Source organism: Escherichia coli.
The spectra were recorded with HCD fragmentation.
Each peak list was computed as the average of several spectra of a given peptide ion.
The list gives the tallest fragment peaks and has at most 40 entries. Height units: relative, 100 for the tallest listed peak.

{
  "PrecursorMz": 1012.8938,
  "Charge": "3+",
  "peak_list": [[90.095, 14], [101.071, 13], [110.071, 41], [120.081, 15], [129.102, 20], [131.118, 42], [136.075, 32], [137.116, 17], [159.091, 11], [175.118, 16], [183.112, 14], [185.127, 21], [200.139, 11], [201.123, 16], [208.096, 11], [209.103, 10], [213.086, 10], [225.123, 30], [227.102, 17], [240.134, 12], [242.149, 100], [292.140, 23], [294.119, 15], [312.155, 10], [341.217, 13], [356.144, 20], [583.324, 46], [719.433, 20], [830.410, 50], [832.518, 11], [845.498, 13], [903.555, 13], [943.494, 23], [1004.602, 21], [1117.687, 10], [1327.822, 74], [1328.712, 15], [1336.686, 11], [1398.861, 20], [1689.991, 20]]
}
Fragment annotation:
- 185.127: y1
- 583.324: y5
- 719.433: y6
- 832.518: y7
- 903.555: y8
- 1004.602: y9
- 1117.687: y10
- 1327.822: y12
- 1398.861: y13
- 1689.991: y16
- 845.498: y16²⁺
- 242.149: b2
- 341.217: b3
- 225.123: b2-NH3
- 183.112: internal-VT-H2O
- 201.123: internal-VT
- 209.103: internal-HA
- 292.140: internal-PGH
- 101.071: immonium Q
- 110.071: immonium H
- 136.075: immonium Y
Call: IQVTGSEGELGIYPGHAPLLTAIK[Label:13C(6)15N(2)]PGMIR[Label:13C(6)15N(4)], probability 90%
Theoretical neutral mass: 3035.6597 Da | From protein: ATP synthase epsilon chain (atpC, P0A6E6) | Order taken from the database: I1-Q2, T4-Y13, P14-H16, P18-L19, P25-I28